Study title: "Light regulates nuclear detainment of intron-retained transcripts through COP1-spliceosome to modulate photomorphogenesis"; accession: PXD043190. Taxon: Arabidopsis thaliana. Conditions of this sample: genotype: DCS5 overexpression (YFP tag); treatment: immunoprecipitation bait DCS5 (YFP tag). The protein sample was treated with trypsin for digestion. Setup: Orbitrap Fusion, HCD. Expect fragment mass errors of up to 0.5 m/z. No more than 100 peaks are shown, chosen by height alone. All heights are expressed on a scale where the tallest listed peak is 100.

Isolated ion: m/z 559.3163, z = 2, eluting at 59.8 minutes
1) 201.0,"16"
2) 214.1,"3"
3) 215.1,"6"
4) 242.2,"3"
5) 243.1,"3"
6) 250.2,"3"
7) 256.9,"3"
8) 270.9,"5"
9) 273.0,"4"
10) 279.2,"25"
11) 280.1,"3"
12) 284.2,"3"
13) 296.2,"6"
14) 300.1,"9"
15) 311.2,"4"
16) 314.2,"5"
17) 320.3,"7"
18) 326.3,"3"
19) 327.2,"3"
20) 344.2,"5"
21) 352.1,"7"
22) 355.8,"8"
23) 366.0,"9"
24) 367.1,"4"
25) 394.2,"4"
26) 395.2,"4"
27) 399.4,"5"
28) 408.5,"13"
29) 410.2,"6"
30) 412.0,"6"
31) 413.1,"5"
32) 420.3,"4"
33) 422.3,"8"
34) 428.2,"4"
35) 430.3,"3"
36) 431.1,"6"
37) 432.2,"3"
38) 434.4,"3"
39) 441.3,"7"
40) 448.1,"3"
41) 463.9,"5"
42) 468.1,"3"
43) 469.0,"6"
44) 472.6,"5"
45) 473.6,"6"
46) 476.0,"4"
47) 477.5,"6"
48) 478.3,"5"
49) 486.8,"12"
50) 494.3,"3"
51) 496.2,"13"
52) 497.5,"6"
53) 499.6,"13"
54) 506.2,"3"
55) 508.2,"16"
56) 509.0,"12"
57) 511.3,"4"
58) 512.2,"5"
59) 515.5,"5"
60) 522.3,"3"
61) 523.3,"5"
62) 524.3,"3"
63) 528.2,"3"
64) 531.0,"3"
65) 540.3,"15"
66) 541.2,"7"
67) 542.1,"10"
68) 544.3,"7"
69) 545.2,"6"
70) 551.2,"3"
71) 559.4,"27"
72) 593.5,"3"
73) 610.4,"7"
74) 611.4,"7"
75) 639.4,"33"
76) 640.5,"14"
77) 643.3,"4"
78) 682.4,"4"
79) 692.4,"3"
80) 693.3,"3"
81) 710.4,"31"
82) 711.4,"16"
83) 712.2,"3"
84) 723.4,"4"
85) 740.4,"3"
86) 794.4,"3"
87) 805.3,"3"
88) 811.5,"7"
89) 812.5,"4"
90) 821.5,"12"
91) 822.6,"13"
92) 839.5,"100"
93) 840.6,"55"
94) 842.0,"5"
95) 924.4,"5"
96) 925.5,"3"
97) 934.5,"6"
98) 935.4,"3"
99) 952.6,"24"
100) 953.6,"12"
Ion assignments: y(2) +IF (279.2), b(3) +KTN (344.2), b(4) +P (441.3), b(5) +V (540.3), b(6) +V (639.4), b(7) +A (710.4), b(8) +E (839.5), b(9) +I (952.6), b(3)-H2O (326.3), b(5)-NH3 (523.3), b(7)-H2O (692.4), b(8)-H2O (821.5), b(5)+i (541.2), b(6)+i (640.5), b(7)+i (711.4), b(8)+i (840.6), b(9)+i (953.6)
Proposed peptides: {"KTNPVVAEIF": "very high"}
Chemical formula: C52H84N12O15; Theoretical neutral mass: 1116.6179 Da; Explained intensity: 43%; From protein: Magnesium-protoporphyrin IX monomethyl ester [oxidative] cyclase, chloroplastic (CRD1, Q9M591); Location: 159-168; Protein's organism: Arabidopsis thaliana; Observed mass: 1116.618 Da; Residues whose order the peaks leave open: K1-N3